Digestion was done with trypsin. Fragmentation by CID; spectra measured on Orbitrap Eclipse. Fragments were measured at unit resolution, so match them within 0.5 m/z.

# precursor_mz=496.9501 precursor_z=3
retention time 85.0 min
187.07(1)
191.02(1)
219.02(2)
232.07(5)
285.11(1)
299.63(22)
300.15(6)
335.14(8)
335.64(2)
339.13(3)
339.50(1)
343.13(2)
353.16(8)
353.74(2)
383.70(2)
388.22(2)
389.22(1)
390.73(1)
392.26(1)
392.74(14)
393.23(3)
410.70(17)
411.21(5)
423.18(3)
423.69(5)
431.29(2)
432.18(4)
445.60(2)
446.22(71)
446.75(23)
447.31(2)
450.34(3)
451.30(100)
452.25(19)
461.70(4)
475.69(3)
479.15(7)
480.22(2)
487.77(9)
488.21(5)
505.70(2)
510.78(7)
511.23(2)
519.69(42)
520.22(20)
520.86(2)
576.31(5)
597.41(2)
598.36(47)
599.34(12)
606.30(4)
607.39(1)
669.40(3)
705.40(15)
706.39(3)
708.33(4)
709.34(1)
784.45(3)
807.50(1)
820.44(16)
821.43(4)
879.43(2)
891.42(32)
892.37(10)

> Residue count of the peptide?
Peptide length = 7 residues.

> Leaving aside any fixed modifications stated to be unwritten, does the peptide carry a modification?
Yes, modified as follows: a TMTpro tag on the N-terminus and a TMTpro tag on K7.

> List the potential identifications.
(+304.21)-DWVDAFK(+304.21) (confidence 99%)

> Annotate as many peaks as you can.
451.30 y1
598.36 y2
299.63 y2(2+)
669.40 y3
784.45 y4
392.74 y4(2+)
606.30 b2
705.40 b3
820.44 b4
410.70 b4(2+)
891.42 b5
446.22 b5(2+)
519.69 b6(2+)
510.78 b6-H2O(2+)
452.25 y1 13C
599.34 y2 13C
607.39 b2 13C
706.39 b3 13C
821.43 b4 13C
892.37 b5 13C